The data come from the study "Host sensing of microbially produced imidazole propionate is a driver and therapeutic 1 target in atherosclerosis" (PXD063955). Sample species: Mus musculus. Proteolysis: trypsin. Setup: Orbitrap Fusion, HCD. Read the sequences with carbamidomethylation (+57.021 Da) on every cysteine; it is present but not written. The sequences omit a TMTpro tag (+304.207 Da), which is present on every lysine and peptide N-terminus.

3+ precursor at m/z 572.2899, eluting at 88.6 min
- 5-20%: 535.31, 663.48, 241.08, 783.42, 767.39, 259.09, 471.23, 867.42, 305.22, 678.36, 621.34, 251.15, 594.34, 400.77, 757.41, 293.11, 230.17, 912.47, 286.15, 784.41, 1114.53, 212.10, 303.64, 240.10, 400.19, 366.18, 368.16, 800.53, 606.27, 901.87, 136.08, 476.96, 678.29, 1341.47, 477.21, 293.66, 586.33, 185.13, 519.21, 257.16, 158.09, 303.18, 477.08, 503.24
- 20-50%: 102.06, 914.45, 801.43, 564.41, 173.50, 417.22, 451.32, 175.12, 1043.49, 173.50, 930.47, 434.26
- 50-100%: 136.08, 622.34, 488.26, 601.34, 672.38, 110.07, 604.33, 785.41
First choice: ETSYEEALANQR (very high)
Calculated monoisotopic mass: 1713.8494 Da
Share of listed intensity explained: 70%
Bonds covered: 11 of 11
Order taken from the database: none
Peak assignments: y1 175.12, y2 303.18, y3 417.22, y4 488.26, y5 601.34, y6 672.38, y7 801.43, y8 930.47, b1 434.26, b2 535.31, b3 622.34, b4 785.41, b5 914.45, b6 1043.49, b7 1114.53, y1-NH3 158.09, y2-NH3 286.15, y3-NH3 400.19, y4-NH3 471.23, y7-H2O 783.42, y7-NH3 784.41, y8-H2O 912.47, b3-H2O 604.33, b4-H2O 767.39, a3 594.34, a4 757.41, int(AL) 185.13, int(EE-H2O) 241.08, int(EE) 259.09, int(YE) 293.11, Imm-E 102.06, Imm-Y 136.08, tag ion 305.22